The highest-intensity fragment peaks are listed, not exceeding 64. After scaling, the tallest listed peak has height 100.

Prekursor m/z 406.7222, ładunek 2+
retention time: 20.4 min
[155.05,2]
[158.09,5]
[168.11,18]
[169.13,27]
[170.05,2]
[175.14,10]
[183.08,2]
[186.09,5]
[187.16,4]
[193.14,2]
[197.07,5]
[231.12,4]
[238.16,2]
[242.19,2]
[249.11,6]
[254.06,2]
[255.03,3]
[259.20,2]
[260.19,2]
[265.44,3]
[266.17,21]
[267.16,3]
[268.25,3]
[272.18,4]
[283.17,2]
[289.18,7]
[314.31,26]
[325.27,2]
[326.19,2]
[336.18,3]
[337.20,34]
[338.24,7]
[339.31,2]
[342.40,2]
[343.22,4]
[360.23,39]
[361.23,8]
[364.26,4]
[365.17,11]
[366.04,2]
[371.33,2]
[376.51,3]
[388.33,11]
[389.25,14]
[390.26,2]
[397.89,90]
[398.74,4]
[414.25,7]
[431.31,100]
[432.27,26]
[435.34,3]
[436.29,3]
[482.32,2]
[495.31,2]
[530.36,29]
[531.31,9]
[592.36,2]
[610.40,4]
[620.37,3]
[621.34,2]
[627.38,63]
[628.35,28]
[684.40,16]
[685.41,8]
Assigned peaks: 168.11 -> b2-H2O; 169.13 -> b2-NH3; 175.14 -> y1; 186.09 -> b2; 266.17 -> b3-NH3; 272.18 -> y2-NH3; 289.18 -> y2; 314.31 -> y6 2+; 360.23 -> y3; 361.23 -> y3 isotope; 364.26 -> b4-H2O; 365.17 -> b4-NH3; 366.04 -> b4-NH3 isotope; 397.89 -> prec-H2O 2+; 414.25 -> y4-NH3; 431.31 -> y4; 432.27 -> y4 isotope; 435.34 -> b5-H2O; 436.29 -> b5-NH3; 530.36 -> y5; 531.31 -> y5 isotope; 620.37 -> b7-H2O; 627.38 -> y6; 628.35 -> y6 isotope; 684.40 -> y7; 685.41 -> y7 isotope
Top candidate: QGPVAANR
Estimated probability: 0.99
Mods: none
Mass error: -0.2 ppm
Explained intensity: 78%
Bond coverage: 7 of 7
Precursor neutral mass: 811.430 Da
Order taken from the database: none

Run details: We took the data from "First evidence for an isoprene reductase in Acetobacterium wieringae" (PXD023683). Sample details: organism: enrichment culture (Acetobacterium wieringae and Comamonas sp.); material: cells; medium: H2/bicarbonate minimal medium; treatment: no isoprene; time: 10 days. Protease used: trypsin. Spectra were recorded on Orbitrap Fusion Lumos using HCD fragmentation. The fragment scans are low resolution (about ±0.5 m/z).